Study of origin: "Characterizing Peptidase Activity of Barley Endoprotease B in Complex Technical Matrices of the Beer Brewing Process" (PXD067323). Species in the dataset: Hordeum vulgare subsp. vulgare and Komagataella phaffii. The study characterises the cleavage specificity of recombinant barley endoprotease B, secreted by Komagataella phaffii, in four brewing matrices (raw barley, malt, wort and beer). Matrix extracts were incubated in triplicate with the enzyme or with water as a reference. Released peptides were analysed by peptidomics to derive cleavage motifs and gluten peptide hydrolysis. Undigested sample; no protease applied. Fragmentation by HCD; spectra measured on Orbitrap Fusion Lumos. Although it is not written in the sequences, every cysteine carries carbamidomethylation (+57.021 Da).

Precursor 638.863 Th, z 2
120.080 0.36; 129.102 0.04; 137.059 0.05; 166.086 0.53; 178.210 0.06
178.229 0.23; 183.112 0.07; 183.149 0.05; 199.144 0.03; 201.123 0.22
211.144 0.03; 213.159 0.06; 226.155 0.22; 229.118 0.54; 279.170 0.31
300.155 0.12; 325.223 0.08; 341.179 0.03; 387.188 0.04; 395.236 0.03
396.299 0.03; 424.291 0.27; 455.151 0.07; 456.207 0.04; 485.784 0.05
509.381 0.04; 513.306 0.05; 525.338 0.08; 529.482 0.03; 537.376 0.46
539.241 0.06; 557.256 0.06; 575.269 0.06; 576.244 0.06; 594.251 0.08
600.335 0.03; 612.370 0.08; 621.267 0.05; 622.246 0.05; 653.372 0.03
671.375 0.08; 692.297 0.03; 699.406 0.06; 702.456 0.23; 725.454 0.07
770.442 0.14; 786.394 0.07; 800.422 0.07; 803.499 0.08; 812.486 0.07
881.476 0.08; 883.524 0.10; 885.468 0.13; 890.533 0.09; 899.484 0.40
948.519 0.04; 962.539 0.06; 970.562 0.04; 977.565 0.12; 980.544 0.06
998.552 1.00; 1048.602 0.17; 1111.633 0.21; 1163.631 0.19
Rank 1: IDASSTPKVVIF
Match confidence: 99%
PTMs: none
Chemical formula: C59H97N13O18
Calculated monoisotopic mass: 1275.7075 Da
Explained intensity: 73%
Cleavages seen: 10 of 11
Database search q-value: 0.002
Precursor neutral mass: 1275.711 Da
Labelled peaks:
120.080  imm. F
166.086  y1
199.144  internal VV
201.123  a2
213.159  internal VI
226.155  internal PK
229.118  b2
279.170  y2
300.155  b3
325.223  internal PKV
387.188  b4
424.291  internal PKVV
456.207  b5-H2O
537.376  internal PKVVI
557.256  b6-H2O
575.269  b6
702.456  y6
800.422  b8
803.499  y7
881.476  b9-H2O
890.533  y8
899.484  b9
970.562  a10
977.565  y9
980.544  b10-H2O
998.552  b10
1048.602  y10
1111.633  b11
1163.631  y11